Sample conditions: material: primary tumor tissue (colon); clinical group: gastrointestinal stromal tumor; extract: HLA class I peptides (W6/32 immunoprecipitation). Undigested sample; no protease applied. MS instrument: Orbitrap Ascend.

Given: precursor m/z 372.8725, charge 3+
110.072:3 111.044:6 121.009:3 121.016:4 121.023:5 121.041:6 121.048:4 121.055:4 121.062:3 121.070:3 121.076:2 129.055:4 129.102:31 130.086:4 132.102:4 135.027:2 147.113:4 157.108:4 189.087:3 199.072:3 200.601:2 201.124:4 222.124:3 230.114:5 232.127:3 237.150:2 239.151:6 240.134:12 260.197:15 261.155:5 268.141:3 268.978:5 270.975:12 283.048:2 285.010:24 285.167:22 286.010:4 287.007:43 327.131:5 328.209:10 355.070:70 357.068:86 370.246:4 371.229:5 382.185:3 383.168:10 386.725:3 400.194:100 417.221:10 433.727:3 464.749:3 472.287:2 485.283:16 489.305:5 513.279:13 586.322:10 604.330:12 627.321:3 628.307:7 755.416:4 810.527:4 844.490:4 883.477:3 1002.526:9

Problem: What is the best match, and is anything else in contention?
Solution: RQDIDTQKI (very high)

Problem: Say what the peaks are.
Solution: y1 at 132.10 | y2 at 260.20 | y4 at 489.31 | y5 at 604.33 | b2 at 285.17 | b3 at 400.19 | b3^2 at 200.60 | b4 at 513.28 | b5 at 628.31 | y3-H2O at 370.25 | y3-NH3 at 371.23 | y5-H2O at 586.32 | b2-NH3 at 268.14 | b3-H2O at 382.19 | b3-NH3 at 383.17 | a4 at 485.28

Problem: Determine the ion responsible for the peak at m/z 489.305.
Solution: The ion at m/z 489.305 is y4, corresponding to the last 4 residues (TQKI), charge 1+.

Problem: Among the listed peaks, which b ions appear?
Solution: b2, b3, b4 and b5.

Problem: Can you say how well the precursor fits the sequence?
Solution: m/z (calc) = 372.8718; error = +2.0 ppm.